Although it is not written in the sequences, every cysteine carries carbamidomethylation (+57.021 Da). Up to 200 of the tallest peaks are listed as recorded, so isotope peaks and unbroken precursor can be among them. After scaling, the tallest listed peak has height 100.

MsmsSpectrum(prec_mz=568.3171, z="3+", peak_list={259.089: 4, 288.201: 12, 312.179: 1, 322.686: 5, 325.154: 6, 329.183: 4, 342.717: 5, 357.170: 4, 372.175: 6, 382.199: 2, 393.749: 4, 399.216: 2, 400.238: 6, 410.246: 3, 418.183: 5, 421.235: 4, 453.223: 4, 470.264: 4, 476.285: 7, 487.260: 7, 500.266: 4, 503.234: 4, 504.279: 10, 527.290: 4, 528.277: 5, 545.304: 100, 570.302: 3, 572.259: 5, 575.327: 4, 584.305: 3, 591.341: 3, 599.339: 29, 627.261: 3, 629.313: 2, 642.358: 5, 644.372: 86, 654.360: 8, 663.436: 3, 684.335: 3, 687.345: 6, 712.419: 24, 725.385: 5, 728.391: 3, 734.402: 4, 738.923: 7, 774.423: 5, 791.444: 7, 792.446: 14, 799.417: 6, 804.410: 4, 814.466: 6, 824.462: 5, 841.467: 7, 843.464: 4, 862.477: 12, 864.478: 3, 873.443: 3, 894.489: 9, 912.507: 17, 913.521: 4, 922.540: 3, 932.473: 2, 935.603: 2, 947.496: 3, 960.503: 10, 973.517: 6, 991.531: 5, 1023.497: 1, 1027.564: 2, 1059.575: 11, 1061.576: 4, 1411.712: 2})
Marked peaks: [(288.201, "y2 +LR"), (545.304, "y4 +QE"), (644.372, "y5 +V"), (322.686, "y5++"), (791.444, "y6 +F"), (862.477, "y7 +A"), (991.531, "y8 +E"), (599.339, "b5"), (712.419, "b6 +I"), (841.467, "b7 +E"), (421.235, "b7++"), (912.507, "b8 +A"), (1059.575, "b9 +F"), (527.290, "y4-H2O"), (528.277, "y4-NH3"), (774.423, "y6-NH3"), (973.517, "y8-H2O"), (487.260, "y8-H2O++"), (894.489, "b8-H2O"), (372.175, "internal EEI"), (470.264, "internal VQEL")]
Sequences that fit: {"VKEEIIEAFVQELR": "99%"}
Elemental formula: C77H127N19O24; Precursor mass error: -0.4 ppm; Intensity explained: 62%; Cleavages seen: 7 of 13; Protein match: Vasodilator-stimulated phosphoprotein (VASP, P50552); Species: Homo sapiens; Residues the ladder does not order: V1-I5, Q11-E12, L13-R14

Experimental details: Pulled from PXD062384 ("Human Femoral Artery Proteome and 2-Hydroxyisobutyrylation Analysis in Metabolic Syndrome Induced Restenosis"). Organism of origin: Homo sapiens. Protein digestion was performed with trypsin. Data acquired on timsTOF Pro. Fragments with a clear isotope pattern were recalculated as singly charged ions.